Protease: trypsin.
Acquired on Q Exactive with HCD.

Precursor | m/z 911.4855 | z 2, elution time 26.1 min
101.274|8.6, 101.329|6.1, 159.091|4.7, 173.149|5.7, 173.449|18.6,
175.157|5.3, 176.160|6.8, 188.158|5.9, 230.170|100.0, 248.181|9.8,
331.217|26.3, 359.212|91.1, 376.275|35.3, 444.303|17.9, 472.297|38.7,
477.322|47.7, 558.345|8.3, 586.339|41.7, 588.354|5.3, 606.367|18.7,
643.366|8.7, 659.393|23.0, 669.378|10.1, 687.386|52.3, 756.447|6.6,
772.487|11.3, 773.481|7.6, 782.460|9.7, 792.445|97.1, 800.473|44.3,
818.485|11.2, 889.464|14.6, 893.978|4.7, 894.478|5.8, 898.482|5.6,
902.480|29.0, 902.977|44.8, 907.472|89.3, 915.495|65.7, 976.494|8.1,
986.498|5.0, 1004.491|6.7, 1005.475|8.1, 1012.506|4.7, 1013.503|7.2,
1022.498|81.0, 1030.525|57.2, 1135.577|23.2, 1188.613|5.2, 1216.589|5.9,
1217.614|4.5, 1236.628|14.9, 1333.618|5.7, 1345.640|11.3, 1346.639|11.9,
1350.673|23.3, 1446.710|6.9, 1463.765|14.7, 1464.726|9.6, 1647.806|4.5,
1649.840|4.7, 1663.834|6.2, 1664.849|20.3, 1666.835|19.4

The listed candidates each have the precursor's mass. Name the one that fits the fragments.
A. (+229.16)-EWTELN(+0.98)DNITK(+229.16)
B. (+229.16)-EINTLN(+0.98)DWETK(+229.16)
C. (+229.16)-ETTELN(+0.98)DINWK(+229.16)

Candidate B, (+229.16)-EINTLN(+0.98)DWETK(+229.16). Match counts for b and y ions: 6 for A, 18 for B and 4 for C.

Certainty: 0.99
Labelled peaks:
230.17	tag ion
792.45	y4
359.21	b1
907.47	y5
1022.50	y6
915.50	b6
1030.53	b7
687.39	b4
477.32	y2
902.98	precursor-NH3++
800.47	b5
586.34	b3
472.30	b2
376.28	y1
902.48	precursor-H2O++
331.22	a1
1350.67	y9
1135.58	y7
659.39	a4
606.37	y3
444.30	a2
1236.63	y8
1463.77	y10
889.46	y5-H2O
1346.64	b9 13C
1345.64	b9
669.38	b4-H2O
782.46	b5-H2O
558.35	a3
1005.48	y6-NH3
1013.50	b7-NH3
1004.49	y6-H2O
588.35	y3-H2O
159.09	immonium W
1012.51	b7-H2O